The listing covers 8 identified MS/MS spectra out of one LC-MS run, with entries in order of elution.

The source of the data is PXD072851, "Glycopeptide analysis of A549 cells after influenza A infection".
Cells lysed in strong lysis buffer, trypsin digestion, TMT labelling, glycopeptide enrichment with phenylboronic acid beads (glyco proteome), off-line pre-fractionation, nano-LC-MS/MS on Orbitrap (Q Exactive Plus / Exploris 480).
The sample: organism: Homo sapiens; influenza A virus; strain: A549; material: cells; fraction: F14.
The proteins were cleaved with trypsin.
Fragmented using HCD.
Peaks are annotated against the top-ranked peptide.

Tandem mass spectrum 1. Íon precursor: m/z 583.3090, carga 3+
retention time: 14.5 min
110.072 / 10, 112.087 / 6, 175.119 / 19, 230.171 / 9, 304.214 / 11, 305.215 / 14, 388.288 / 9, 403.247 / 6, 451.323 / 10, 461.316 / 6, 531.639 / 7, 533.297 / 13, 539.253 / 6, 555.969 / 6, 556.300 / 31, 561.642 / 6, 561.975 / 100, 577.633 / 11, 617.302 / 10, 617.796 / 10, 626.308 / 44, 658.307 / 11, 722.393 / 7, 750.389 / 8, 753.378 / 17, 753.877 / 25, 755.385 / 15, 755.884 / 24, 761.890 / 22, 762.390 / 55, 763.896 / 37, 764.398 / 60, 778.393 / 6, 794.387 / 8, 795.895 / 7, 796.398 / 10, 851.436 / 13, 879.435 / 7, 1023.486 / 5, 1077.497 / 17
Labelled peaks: 451.323 is y1+ +K[TMTpro] | 304.214 is y2++ +R | 461.316 is b1+ +[TMTpro]-R | 750.389 is b3+ +C[Carbamidomethyl]E | 879.435 is b4+ +E | 1077.497 is b6-CH4SO+ | 722.393 is a3+ | 851.436 is a4+ | 561.975 is prec-CH4SO+++ | 577.633 is prec-NH3+++ | 112.087 is imm R-NH3 | 305.215 is tag ion
Ranking:
#1 [TMTpro]-RC[Carbamidomethyl]EEM[Oxidation]DRK[TMTpro], probability 90%
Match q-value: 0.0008
Source protein: V-type proton ATPase 116 kDa subunit a 1 (ATP6V0A1, Q93050)
Order not fixed by the main ion series: C2-E3, M5-D6

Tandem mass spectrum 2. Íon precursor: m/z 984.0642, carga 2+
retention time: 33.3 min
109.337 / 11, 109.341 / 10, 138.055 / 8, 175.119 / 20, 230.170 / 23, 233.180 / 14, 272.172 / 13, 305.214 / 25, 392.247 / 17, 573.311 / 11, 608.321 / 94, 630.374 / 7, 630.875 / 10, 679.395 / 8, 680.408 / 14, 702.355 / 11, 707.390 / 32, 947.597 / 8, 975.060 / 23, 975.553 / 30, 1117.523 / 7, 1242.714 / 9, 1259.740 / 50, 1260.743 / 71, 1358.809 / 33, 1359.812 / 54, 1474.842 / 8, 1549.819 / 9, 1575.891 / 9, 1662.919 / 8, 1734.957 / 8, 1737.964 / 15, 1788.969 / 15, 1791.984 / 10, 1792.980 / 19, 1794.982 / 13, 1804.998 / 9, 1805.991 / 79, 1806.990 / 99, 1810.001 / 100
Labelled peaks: 175.119 is y1+ +R | 573.311 is y5+ | 702.355 is y6+ +E | 1117.523 is y10+ | 1549.819 is y11+ +K[TMTpro] | 1575.891 is b9-H2O+ | 975.060 is prec-H2O++ | 975.553 is prec-NH3++ | 305.214 is tag ion
Ranking:
#1 [TMTpro]-LK[TMTpro]QSAEEQAQAR, probability 90%
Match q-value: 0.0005
Source protein: Plectin (PLEC, Q15149)
Order not fixed by the main ion series: Q3-E6, Q8-A11
Probably co-isolated: [TMTpro]-STDVPNTGVSK[TMTpro]PR, 2+, precursor 983.56. Ions: 272.172 is y2+ | 608.321 is b3+ | 707.390 is b4+ | 947.597 is y6+ | 1259.740 is y9+ | 1358.809 is y10+

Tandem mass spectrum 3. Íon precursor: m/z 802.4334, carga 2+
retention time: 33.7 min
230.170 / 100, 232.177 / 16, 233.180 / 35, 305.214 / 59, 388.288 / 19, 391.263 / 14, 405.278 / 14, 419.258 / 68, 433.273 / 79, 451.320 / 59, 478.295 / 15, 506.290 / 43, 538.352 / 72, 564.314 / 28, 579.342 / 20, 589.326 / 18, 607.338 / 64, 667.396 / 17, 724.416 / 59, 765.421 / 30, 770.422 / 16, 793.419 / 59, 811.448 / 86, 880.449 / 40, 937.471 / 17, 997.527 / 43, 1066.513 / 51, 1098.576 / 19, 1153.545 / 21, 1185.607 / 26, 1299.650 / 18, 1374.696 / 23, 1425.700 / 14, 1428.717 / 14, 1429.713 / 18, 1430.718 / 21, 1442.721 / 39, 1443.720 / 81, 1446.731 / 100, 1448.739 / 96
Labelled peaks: 451.320 is y1+ +K[TMTpro] | 538.352 is y2+ +S | 667.396 is y3+ +E | 724.416 is y4+ +G | 811.448 is y5+ +S | 997.527 is y6+ +W | 1098.576 is y7+ +T | 1185.607 is y8+ +S | 419.258 is b1+ +[TMTpro]-N | 506.290 is b2+ +S | 607.338 is b3+ +T | 793.419 is b4+ +W | 880.449 is b5+ +S | 937.471 is b6+ +G | 1066.513 is b7+ +E | 1153.545 is b8+ +S | 589.326 is b3-H2O+ | 391.263 is a1+ | 478.295 is a2+ | 579.342 is a3+ | 765.421 is a4+ | 305.214 is tag ion
Ranking:
#1 [TMTpro]-NSTWSGESK[TMTpro], probability 99%
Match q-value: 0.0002
Source protein: Nucleolin (NCL, P19338)
Order not fixed by the main ion series: none

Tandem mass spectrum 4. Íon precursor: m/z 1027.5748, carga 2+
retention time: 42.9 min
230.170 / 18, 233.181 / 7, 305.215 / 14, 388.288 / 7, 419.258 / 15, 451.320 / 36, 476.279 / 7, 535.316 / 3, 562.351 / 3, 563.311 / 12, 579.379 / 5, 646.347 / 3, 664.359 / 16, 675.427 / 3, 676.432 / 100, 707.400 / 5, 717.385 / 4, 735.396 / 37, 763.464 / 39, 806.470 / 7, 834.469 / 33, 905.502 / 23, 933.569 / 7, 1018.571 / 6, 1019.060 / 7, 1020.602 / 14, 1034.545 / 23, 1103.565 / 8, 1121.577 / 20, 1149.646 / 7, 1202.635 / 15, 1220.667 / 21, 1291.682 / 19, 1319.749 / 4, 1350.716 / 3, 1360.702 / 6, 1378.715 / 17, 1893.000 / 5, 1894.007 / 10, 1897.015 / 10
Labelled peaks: 451.320 is y1+ +K[TMTpro] | 579.379 is y2+ +Q | 676.432 is y3+ +P | 763.464 is y4+ +S | 933.569 is y6+ +VA | 1020.602 is y7+ +S | 1149.646 is y8+ +E | 1319.749 is y10+ +VA | 419.258 is b1+ +[TMTpro]-N | 476.279 is b2+ +G | 563.311 is b3+ +S | 664.359 is b4+ +T | 735.396 is b5+ +A | 834.469 is b6+ +V | 905.502 is b7+ +A | 1034.545 is b8+ +E | 1121.577 is b9+ +S | 1291.682 is b11+ +VA | 1378.715 is b12+ +S | 562.351 is y2-NH3+ | 646.347 is b4-H2O+ | 717.385 is b5-H2O+ | 1103.565 is b9-H2O+ | 1202.635 is b10-H2O+ | 1360.702 is b12-H2O+ | 535.316 is a3+ | 707.400 is a5+ | 806.470 is a6+ | 1350.716 is a12+ | 1018.571 is prec-H2O++ | 1019.060 is prec-NH3++ | 305.215 is tag ion
Ranking:
#1 [TMTpro]-NGSTAVAESVASPQK[TMTpro], probability 99%
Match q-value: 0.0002
Source protein: TP53-binding protein 1 (TP53BP1, Q12888)
Order not fixed by the main ion series: V10-A11

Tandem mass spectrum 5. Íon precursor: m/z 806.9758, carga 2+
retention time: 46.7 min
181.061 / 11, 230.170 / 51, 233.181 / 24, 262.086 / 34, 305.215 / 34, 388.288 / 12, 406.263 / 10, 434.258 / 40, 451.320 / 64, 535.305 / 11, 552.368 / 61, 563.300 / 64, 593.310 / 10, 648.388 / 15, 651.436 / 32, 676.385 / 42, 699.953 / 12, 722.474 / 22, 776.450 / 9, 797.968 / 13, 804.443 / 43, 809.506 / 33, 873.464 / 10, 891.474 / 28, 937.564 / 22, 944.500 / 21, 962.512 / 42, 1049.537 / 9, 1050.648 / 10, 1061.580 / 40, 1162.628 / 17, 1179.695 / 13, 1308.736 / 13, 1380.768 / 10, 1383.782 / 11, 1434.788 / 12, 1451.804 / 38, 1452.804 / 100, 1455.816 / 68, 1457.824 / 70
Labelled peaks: 451.320 is y1+ +K[TMTpro] | 552.368 is y2+ +T | 651.436 is y3+ +V | 722.474 is y4+ +A | 809.506 is y5+ +S | 937.564 is y6+ +Q | 1050.648 is y7+ +I | 1179.695 is y8+ +E | 434.258 is b1+ +[TMTpro]-E | 563.300 is b2+ +E | 676.385 is b3+ +I | 804.443 is b4+ +Q | 891.474 is b5+ +S | 962.512 is b6+ +A | 1061.580 is b7+ +V | 1162.628 is b8+ +T | 873.464 is b5-H2O+ | 944.500 is b6-H2O+ | 406.263 is a1+ | 535.305 is a2+ | 648.388 is a3+ | 776.450 is a4+ | 797.968 is prec-H2O++ | 305.215 is tag ion
Ranking:
#1 [TMTpro]-EEIQSAVTK[TMTpro], probability 99%
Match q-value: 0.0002
Source protein: Ras GTPase-activating-like protein IQGAP3 (IQGAP3, Q86VI3)
Order not fixed by the main ion series: none

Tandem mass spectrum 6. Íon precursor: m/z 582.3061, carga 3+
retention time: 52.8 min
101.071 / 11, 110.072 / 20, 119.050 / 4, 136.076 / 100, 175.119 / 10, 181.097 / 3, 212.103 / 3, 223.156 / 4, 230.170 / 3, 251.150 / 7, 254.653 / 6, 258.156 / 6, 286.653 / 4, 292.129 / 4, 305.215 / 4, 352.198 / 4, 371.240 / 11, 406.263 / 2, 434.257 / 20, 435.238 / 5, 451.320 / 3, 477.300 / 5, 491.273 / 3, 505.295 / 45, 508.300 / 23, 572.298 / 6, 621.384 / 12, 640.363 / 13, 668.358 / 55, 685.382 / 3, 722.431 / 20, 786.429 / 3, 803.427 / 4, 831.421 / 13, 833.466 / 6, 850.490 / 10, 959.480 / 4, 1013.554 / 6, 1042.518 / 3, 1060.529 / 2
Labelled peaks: 175.119 is y1+ +R | 435.238 is y3+ +LM[Oxidation] | 572.298 is y4+ +H | 286.653 is y4++ | 685.382 is y5+ +L | 786.429 is y6+ +T | 434.257 is b1+ +[TMTpro]-E | 505.295 is b2+ +A | 668.358 is b3+ +Y | 831.421 is b4+ +Y | 959.480 is b5+ +Q | 1060.529 is b6+ +T | 258.156 is y2-CH4SO+ | 371.240 is y3-CH4SO+ | 508.300 is y4-CH4SO+ | 254.653 is y4-CH4SO++ | 621.384 is y5-CH4SO+ | 722.431 is y6-CH4SO+ | 850.490 is y7-CH4SO+ | 1013.554 is y8-CH4SO+ | 1042.518 is b6-H2O+ | 406.263 is a1+ | 477.300 is a2+ | 640.363 is a3+ | 803.427 is a4+ | 223.156 is int(LH-CO) | 251.150 is int(LH) | 292.129 is int(YQ) | 352.198 is int(TLH) | 101.071 is imm Q | 110.072 is imm H | 136.076 is imm Y | 305.215 is tag ion
Ranking:
#1 [TMTpro]-EAYYQTLHLM[Oxidation]R, probability 99%
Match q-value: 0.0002
Source protein: Serine/threonine-protein kinase RIO3 (RIOK3, O14730)
Order not fixed by the main ion series: L9-M10

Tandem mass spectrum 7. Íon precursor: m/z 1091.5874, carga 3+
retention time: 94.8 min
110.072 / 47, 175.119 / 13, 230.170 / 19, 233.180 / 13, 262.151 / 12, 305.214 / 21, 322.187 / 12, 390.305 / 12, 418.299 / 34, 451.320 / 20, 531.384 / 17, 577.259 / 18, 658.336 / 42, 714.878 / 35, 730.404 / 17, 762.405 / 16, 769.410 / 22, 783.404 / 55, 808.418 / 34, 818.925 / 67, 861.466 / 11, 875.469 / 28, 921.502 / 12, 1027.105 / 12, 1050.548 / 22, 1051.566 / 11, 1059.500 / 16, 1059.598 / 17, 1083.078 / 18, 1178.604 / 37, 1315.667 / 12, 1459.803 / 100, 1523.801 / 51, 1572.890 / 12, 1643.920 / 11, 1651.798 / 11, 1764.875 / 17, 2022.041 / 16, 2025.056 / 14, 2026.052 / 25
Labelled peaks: 175.119 is y1+ +R | 1523.801 is y14+ | 762.405 is y14++ | 808.418 is b4+ | 921.502 is b5+ +L | 1050.548 is b6+ +E | 1178.604 is b7+ +Q | 1315.667 is b8+ +H | 658.336 is b8++ | 714.878 is b9++ +L | 783.404 is b10++ +H | 818.925 is b11++ +A | 875.469 is b12++ +I | 1051.566 is y10-CH4SO+ | 1459.803 is y14-CH4SO+ | 730.404 is y14-CH4SO++ | 1572.890 is y15-CH4SO+ | 1643.920 is y16-CH4SO+ | 322.187 is int(LHA) | 110.072 is imm H | 305.214 is tag ion
Ranking:
#1 [TMTpro]-C[Carbamidomethyl]ITELEQHLHAIPPTLAM[Oxidation]NPQAQALR, probability 85%
#2 other, probability 15%
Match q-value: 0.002
Source protein: CCR4-NOT transcription complex subunit 1 (CNOT1, A5YKK6)
Order not fixed by the main ion series: C1-E4, P13-L25

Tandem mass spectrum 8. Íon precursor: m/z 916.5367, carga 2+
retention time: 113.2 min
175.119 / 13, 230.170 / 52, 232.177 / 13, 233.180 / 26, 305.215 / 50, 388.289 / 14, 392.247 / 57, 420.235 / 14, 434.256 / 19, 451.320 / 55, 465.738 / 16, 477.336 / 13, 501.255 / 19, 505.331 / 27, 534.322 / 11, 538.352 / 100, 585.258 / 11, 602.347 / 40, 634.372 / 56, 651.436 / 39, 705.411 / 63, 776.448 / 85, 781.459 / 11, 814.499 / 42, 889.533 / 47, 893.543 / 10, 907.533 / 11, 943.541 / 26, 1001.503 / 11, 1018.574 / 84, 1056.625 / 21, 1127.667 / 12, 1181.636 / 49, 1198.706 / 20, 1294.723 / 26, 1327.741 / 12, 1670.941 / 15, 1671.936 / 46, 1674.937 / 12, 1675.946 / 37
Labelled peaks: 451.320 is y1+ +K[TMTpro] | 538.352 is y2+ +S | 651.436 is y3+ +I | 814.499 is y4+ +Y | 943.541 is y5+ +E | 1056.625 is y6+ +L | 1127.667 is y7+ +A | 1198.706 is y8+ +A | 1327.741 is y9+ +E | 392.247 is b1+ +[TMTpro]-S | 505.331 is b2+ +I | 634.372 is b3+ +E | 705.411 is b4+ +A | 776.448 is b5+ +A | 889.533 is b6+ +L | 1018.574 is b7+ +E | 1181.636 is b8+ +Y | 1294.723 is b9+ +I | 477.336 is a2+ | 907.533 is prec-H2O++ | 305.215 is tag ion
Ranking:
#1 [TMTpro]-SIEAALEYISK[TMTpro], probability 99%
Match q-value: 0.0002
Source protein: Serine/threonine-protein kinase LATS2 (LATS2, Q9NRM7)
Order not fixed by the main ion series: none